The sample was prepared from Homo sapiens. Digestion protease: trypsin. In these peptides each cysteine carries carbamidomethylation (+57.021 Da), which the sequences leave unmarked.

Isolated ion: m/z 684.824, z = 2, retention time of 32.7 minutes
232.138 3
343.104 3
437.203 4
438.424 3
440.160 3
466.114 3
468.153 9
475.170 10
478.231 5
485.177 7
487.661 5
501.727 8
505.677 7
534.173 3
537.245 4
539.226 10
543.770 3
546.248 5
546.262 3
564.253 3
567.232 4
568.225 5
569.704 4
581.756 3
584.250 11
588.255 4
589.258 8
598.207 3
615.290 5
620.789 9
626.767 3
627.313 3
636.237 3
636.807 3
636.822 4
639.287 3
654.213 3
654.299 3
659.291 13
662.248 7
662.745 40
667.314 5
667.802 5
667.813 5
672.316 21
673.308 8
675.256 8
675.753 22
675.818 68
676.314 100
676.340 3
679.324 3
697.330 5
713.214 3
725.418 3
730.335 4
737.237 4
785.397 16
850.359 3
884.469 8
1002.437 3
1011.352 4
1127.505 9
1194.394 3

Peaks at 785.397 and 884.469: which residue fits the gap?
With a residue mass of 99.068, valine (V) matches the gap of 99.072.

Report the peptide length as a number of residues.
Residues: 11.

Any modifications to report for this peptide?
Reportable modification: yes; phosphorylation on Y3.

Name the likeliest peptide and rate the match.
QLY[Phospho]VLGHEAMK
Probability: 99%
Runners-up: none found

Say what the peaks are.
[(343.104, "int(Y[Phospho]V)"), (437.203, "b7-H2O²⁺"), (468.153, "b3-NH3"), (478.231, "y4"), (485.177, "b3"), (501.727, "b8-H2O²⁺"), (537.245, "b9-H2O²⁺"), (546.248, "b9²⁺"), (564.253, "y9²⁺"), (567.232, "b4-NH3"), (584.250, "b4"), (615.290, "y5"), (620.789, "y10²⁺"), (654.299, "y6-H2O"), (672.316, "y6"), (675.818, "parent-H2O²⁺"), (676.314, "parent-NH3²⁺"), (679.324, "b5-H2O"), (697.330, "b5"), (785.397, "y7"), (884.469, "y8"), (1002.437, "b8-H2O"), (1127.505, "y9")]

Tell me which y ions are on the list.
y4, y5, y6, y7, y8, y9 and y10.